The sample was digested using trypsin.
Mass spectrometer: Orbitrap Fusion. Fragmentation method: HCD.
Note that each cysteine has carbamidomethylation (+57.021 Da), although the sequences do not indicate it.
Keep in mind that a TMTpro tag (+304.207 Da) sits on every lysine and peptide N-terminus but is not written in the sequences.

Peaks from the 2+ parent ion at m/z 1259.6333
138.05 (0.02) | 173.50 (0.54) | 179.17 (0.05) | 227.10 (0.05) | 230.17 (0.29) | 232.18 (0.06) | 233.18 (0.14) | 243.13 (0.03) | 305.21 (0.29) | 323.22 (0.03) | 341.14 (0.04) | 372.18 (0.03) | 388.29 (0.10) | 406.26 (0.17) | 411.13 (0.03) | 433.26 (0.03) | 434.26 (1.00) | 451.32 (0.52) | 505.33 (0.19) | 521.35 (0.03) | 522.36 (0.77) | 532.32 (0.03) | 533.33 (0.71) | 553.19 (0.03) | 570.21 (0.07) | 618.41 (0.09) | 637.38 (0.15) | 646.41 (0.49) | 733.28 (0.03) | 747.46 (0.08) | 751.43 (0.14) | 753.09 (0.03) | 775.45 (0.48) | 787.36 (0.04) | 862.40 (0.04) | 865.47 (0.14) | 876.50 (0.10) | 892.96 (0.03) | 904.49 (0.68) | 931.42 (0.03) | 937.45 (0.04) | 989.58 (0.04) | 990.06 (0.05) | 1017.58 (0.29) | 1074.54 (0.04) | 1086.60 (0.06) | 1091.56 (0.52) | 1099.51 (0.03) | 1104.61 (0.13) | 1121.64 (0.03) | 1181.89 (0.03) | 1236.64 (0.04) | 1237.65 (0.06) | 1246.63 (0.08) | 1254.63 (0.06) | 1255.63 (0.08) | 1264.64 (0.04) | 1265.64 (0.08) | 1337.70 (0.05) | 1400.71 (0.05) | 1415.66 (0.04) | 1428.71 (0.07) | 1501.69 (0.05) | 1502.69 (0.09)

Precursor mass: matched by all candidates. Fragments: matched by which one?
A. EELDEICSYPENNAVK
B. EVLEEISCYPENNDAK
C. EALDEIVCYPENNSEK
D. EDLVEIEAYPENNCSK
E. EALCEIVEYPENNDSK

B (EVLEEISCYPENNDAK).

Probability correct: 99%
Identified fragments:
227.10: int PE
243.13: int LE
305.21: intact tag
341.14: int PEN
372.18: int LEE
406.26: a1
411.13: int SCY
434.26: b1
451.32: y1
505.33: a2
522.36: y2
533.33: b2
570.21: int PENND
618.41: a3
637.38: y3
646.41: b3
747.46: a4
751.43: y4
775.45: b4
865.47: y5
876.50: a5
904.49: b5
989.58: a6
1017.58: b6
1074.54: y7-17
1086.60: b7-18
1091.56: y7
1104.61: b7
1236.64: a8
1246.63: b8-18
1254.63: y8
1255.63: y8 isotope
1264.64: b8
1501.69: y10
1502.69: y10 isotope